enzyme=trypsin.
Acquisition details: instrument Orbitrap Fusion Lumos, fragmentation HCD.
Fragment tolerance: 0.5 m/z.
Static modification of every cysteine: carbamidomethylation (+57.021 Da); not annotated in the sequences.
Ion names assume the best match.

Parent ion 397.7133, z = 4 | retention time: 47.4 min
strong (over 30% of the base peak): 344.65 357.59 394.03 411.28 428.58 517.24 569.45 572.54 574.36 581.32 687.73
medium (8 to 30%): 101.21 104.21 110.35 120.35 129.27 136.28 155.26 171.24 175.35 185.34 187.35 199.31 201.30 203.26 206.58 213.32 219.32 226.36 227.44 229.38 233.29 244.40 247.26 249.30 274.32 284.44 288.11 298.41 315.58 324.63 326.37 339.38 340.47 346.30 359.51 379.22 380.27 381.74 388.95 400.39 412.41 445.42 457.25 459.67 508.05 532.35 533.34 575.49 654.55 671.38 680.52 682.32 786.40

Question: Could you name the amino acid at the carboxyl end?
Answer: Arginine (R).

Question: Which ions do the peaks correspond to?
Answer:
* 175.35 = y1
* 274.32 = y2
* 411.28 = y3
* 574.36 = y4
* 687.73 = y5
* 344.65 = y5++
* 394.03 = y6++
* 459.67 = y7++
* 517.24 = y8++
* 244.40 = b2
* 357.59 = b3
* 428.58 = b4
* 226.36 = b2-H2O
* 508.05 = b9++ or y8-H2O++
* 104.21 = imm M
* 110.35 = imm H
* 136.28 = imm Y
* 412.41 = y3 13C
* 575.49 = y4 13C

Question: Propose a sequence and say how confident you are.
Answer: KDIAQDMVLYHVR
Match confidence: very strong

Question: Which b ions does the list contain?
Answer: b2, b3 and b4.

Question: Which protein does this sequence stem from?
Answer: Rod cGMP-specific 3',5'-cyclic phosphodiesterase subunit beta (Pde6b, P23440, Mus musculus), residues 445 to 457.